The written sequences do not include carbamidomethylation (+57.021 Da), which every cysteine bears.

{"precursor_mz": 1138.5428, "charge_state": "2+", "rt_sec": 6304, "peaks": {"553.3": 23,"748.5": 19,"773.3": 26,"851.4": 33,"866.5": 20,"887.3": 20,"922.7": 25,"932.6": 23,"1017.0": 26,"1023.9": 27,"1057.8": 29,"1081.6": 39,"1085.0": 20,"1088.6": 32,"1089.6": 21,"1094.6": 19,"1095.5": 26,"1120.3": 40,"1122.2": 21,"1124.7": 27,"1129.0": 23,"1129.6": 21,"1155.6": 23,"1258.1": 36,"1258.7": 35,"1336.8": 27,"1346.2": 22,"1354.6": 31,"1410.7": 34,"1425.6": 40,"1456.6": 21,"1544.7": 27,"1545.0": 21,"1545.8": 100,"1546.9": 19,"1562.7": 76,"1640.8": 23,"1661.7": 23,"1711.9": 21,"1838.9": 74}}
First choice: [-17.0265]-QGLMTTVHATTASQLTVDGSM[+15.9949]K 99%
Modifications: cyclisation to pyroglutamate on the N-terminus and oxidation on M21
Formula: C94H158N26O35S2
Mass error: -5.0 ppm
Share of listed intensity explained: 41%
Backbone bonds with an ion: 10 of 21
Neutral mass: 2275.071 Da
Peaks accounted for:
553.3,y5
866.5,y8 +LTV
1081.6,y10 +SQ
1354.6,y13 +TTA
1425.6,y14 +A
1562.7,y15 +H
1661.7,y16 +V
932.6,y18^2+ +TT
851.4,b8
1124.7,b11 +ATT
1410.7,b14 +ASQ
1838.9,b18
1544.7,y15-H2O
1129.6,parent-H2O^2+

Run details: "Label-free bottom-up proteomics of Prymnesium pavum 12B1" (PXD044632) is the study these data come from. The biological material was derived from Prymnesium parvum. Sample details: strain: 12B1; material: lyophilized cell pellet; extract: tryptic peptides (urea/SDS lysate). For digestion, trypsin was used. Mass spectrometer: Orbitrap Fusion. Fragmentation method: CID. Fragment m/z values are accurate only to about 0.5.